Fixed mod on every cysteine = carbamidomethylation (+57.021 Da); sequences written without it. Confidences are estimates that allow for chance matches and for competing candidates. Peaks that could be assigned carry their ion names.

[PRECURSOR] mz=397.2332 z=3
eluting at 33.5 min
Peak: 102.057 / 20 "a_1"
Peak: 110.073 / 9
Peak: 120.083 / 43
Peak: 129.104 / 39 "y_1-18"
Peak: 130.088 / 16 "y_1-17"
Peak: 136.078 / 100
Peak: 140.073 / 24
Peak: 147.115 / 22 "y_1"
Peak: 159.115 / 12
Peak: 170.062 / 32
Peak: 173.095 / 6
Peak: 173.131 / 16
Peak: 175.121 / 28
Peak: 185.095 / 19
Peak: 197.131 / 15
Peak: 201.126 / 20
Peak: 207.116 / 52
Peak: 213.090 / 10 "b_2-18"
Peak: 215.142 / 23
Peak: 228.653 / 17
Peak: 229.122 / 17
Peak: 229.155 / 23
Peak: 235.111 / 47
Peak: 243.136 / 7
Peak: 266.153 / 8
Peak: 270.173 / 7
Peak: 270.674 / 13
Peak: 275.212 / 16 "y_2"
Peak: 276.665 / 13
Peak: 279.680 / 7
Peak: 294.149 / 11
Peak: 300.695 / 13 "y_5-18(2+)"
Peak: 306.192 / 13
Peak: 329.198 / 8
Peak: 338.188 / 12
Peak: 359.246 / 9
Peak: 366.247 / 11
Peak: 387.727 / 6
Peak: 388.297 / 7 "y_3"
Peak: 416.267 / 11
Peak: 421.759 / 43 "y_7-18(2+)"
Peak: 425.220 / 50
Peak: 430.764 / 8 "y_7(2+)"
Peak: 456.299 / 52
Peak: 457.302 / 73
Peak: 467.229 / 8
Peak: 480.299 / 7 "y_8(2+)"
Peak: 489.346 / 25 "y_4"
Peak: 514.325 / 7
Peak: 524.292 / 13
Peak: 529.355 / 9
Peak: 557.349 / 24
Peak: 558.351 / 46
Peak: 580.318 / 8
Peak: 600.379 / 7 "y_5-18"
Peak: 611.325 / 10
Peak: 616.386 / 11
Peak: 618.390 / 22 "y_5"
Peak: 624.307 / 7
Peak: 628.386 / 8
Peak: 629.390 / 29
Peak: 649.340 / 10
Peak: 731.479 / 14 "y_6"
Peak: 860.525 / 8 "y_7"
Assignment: ETVEIETIKK (almost certain)
Modified residues: none
Mass error: +14.8 ppm
Explained intensity: 21%
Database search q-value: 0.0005
Neutral mass: 1188.678 Da

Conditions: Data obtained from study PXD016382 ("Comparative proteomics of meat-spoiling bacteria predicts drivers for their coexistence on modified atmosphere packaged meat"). Conditions of this sample: material: bacterial cells; medium: meat simulation medium; time: exponential growth phase. The protease here was trypsin. Fragmentation was carried out by HCD, with Q Exactive HF-X as the instrument.